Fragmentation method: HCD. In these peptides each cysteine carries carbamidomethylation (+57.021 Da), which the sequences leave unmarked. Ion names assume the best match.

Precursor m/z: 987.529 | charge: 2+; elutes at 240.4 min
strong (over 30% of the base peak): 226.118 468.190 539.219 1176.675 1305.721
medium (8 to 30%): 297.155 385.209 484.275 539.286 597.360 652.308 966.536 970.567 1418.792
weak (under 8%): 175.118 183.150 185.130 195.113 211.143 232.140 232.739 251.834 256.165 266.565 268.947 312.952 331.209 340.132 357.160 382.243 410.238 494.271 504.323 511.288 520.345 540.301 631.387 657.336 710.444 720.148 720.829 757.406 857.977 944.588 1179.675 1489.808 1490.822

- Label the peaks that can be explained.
  175.118 y1 +R, 232.140 y2 +G, 331.209 y3 +V, 494.271 y4 +Y, 657.336 y5 +Y, 966.536 y8 +PIV, 1176.675 y10 +PL, 1305.721 y11 +E, 1418.792 y12 +L, 857.977 y15²⁺ +PQA, 357.160 b3 +CVP, 468.190 b4-NH3, 652.308 b6-NH3, 183.150 internal PL-CO, 185.130 internal AL, 211.143 internal PL, 226.118 internal PQ, 297.155 internal PQA, 410.238 internal PQAL, 520.345 internal PLPIV, 539.286 internal IVYY

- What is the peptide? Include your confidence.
  CVPQALEPLPIVYYVGR, probability 99%

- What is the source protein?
  Transforming growth factor beta-1 proprotein (TGFB1, P01137), residues 356 to 372.

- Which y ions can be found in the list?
  y1, y2, y3, y4, y5, y8, y10, y11, y12 and y15.

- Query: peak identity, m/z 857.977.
  m/z 857.977 is labelled y15²⁺, which refers to the last 15 residues (PQALEPLPIVYYVGR), charge 2+.